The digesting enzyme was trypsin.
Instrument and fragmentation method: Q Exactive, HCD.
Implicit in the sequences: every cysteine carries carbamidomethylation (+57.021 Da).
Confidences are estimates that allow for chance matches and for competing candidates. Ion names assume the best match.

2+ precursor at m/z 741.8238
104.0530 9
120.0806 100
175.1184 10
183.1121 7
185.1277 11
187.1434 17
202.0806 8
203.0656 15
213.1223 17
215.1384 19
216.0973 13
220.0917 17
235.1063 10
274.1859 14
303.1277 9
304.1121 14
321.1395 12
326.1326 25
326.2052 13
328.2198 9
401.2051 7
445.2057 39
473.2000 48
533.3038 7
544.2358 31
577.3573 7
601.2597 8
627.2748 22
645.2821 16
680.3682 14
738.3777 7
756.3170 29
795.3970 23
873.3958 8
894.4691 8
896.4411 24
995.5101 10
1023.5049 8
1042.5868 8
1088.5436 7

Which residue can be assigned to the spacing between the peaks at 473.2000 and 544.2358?
The gap equals 71.0358 and corresponds to alanine (A), which has a residue mass of 71.0371.

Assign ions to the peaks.
120.0806 (imm. F), 473.2000 (b(4)), 445.2057 (a(4)), 544.2358 (b(5)), 756.3170 (b(7)-H2O), 326.1326 (b(3)), 627.2748 (b(6)-H2O), 220.0917 (y(2)), 645.2821 (b(6)), 203.0656 (y(2)-NH3), 304.1121 (y(3)-NH3), 216.0973 (int. TN), 321.1395 (y(3)), 303.1277 (y(3)-H2O), 104.0530 (imm. M), 873.3958 (b(8)), 202.0806 (y(2)-H2O), 183.1121 (a(2))

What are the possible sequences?
[Gln->pyro-Glu]-QVDFATEVASMTNS 0.99
Further peaks fit a co-eluting peptide: TLLMSPAMVAAAAVTGYVSDVR [z=3] - 175.1184 (y(1)), 215.1384 (b(2)), 274.1859 (y(2)), 328.2198 (b(3)), 738.3777 (y(6)), 795.3970 (y(7)), 896.4411 (y(8)), 995.5101 (y(9))